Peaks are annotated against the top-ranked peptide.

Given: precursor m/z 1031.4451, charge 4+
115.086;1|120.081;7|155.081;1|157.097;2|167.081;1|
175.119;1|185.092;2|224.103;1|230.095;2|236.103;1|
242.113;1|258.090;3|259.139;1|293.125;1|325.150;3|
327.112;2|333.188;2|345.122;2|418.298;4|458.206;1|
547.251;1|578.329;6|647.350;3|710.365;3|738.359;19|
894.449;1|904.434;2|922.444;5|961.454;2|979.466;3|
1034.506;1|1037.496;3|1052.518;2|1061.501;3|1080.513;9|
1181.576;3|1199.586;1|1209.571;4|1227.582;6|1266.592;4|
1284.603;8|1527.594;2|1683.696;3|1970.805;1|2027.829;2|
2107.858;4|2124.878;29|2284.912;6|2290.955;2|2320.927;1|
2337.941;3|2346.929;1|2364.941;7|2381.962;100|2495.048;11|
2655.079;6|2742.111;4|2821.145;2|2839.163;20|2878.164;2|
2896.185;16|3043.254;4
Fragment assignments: 175.119 y1 +R; 333.188 y3 +GT; 1527.594 y14; 1683.696 y15 +R; 1970.805 y18 +GTE; 2027.829 y19 +G; 2124.878 y20 +P; 2284.912 y21 +C[Carbamidomethyl]; 2381.962 y22 +P; 2495.048 y23 +L; 2655.079 y24 +C[Carbamidomethyl]; 2742.111 y25 +S; 2839.163 y26 +P; 2896.185 y27 +G; 3043.254 y28 +F; 418.298 b1 +[TMTpro]-L; 578.329 b2 +C[Carbamidomethyl]; 738.359 b3 +C[Carbamidomethyl]; 922.444 b5 +PS; 979.466 b6 +G; 1080.513 b7 +T; 1227.582 b8 +F; 1284.603 b9 +G; 259.139 y2-NH3; 2107.858 y20-NH3; 2364.941 y22-NH3; 2821.145 y26-H2O; 2878.164 y27-H2O; 904.434 b5-H2O; 961.454 b6-H2O; 1209.571 b8-H2O; 1266.592 b9-H2O; 710.365 a3; 894.449 a5; 1052.518 a7; 1199.586 a8; 155.081 GP internal; 157.097 PS-CO internal; 167.081 PS-H2O internal; 185.092 PS internal; 224.103 PSG-H2O internal; 230.095 C[Carbamidomethyl]P-CO internal; 242.113 PSG internal; 258.090 C[Carbamidomethyl]P internal; 327.112 C[Carbamidomethyl]PS-H2O internal; 345.122 C[Carbamidomethyl]PS internal; 458.206 PSC[Carbamidomethyl]L internal; 547.251 PSGTFG internal; 120.081 imm F
Top hit: [TMTpro]-LC[Carbamidomethyl]C[Carbamidomethyl]PSGTFGPSC[Carbamidomethyl]LPC[Carbamidomethyl]PGGTERPC[Carbamidomethyl]GGYGQC[Carbamidomethyl]EGEGTR - confident
PTMs: a TMTpro tag on the N-terminus, carbamidomethylation on C2, carbamidomethylation on C3, carbamidomethylation on C12, carbamidomethylation on C15, carbamidomethylation on C23 and carbamidomethylation on C29; Chemical formula: C161[13C]7H261N49[15N]2O58S6; Calculated mass: 4121.7541 Da; Precursor error: -0.7 ppm; Share of listed intensity explained: 93%; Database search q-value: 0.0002; Protein match: Protein disulfide isomerase Creld1 (Creld1, Q4V7F2); Taxon: Rattus norvegicus; Observed mass: 4121.751 Da

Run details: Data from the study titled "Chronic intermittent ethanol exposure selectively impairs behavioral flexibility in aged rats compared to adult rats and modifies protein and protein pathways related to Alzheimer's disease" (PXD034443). This sample is of Rattus norvegicus origin. Experimental condition: material: hippocampus; time: young adult (8 weeks old at start); tmt mix: ethanol gavage and water gavage rats; fraction: 1. The peptides result from digestion with trypsin. Source instrument: Q Exactive HF.